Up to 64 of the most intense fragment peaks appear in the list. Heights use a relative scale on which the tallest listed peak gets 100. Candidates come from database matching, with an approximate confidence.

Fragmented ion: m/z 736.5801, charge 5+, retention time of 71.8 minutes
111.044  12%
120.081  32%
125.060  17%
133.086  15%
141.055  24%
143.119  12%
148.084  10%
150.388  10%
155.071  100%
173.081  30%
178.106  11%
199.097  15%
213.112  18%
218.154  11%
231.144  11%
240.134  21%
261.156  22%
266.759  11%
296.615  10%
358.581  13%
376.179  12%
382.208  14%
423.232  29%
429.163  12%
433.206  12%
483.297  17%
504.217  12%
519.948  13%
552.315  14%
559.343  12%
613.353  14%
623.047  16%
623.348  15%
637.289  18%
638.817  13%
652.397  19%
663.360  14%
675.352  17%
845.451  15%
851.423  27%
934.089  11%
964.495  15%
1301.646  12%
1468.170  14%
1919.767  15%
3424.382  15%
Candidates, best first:
- FGVSAAAAVAVAAPAAAAAVVEEQTEFDVILTGFGDNK picked at isotope +1, probability 60%
Neutral mass: 3677.864 Da (M+1 peak)
Matched peaks: 120.08 = immonium F | 851.42 = y8+ | 261.16 = y2+ | 240.13 = int(AAP) | 637.29 = y6+ | 675.35 = b8+ | 845.45 = b10+ | 964.50 = y9+ | 382.21 = int(PAAAA) | 376.18 = y3+ | 433.21 = y4+

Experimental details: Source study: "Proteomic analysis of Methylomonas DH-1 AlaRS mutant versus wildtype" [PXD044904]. This one is from Methylomonas sp. Sample details: strain: DH-1; material: cells; medium: nitrate mineral salts medium with 20% methane. The enzyme used for digestion was trypsin. Setup: Q Exactive Plus, HCD.